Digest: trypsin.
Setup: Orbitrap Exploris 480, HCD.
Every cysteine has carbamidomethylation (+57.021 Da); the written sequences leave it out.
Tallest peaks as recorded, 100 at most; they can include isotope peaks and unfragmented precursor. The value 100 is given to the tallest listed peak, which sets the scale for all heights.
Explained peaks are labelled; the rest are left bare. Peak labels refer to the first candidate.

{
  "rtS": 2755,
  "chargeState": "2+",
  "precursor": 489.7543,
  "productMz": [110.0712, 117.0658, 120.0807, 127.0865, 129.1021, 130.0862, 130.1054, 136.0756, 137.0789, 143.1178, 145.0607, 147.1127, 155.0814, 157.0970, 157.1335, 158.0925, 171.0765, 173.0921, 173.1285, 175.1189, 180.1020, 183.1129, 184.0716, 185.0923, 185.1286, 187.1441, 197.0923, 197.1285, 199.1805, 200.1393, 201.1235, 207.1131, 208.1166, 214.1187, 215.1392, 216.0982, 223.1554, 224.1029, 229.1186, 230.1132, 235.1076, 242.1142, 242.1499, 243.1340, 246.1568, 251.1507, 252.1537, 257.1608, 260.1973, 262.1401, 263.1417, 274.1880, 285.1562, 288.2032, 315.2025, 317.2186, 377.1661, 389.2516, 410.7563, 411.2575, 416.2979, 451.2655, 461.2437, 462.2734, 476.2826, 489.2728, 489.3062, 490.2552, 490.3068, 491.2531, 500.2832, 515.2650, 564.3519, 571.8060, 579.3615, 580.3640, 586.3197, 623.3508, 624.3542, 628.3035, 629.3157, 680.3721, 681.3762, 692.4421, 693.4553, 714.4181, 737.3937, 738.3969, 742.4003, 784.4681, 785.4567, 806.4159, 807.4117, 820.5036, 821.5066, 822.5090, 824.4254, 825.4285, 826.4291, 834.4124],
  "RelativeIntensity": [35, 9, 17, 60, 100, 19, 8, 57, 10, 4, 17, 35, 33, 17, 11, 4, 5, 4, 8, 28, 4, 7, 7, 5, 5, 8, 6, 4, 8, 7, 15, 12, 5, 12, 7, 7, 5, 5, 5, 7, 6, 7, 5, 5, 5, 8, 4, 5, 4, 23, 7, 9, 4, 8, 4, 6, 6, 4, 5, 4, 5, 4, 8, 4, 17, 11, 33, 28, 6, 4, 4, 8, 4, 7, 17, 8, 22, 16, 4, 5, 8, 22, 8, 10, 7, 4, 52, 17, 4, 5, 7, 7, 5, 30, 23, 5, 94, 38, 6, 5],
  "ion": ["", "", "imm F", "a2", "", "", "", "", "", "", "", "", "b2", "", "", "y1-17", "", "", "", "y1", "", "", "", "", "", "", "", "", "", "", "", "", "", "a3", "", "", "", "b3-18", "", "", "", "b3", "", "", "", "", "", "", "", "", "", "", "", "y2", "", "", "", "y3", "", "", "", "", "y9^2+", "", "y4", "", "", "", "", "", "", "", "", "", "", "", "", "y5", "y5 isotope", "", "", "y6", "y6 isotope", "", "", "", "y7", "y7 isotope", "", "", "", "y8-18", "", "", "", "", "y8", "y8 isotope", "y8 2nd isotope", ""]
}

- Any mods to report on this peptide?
  The answer is no.

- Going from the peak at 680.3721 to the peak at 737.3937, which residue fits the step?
  Between the peaks lies a gap of 57.0216, matching glycine (G), for which the residue mass is 57.0215.

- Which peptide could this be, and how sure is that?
  GPSGGFSTIR
P(correct): 99%

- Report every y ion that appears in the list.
  y1, y2, y3, y4, y5, y6, y7, y8 and y9.

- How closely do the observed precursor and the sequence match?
  +1.0 ppm, based on a calculated m/z of 489.7538.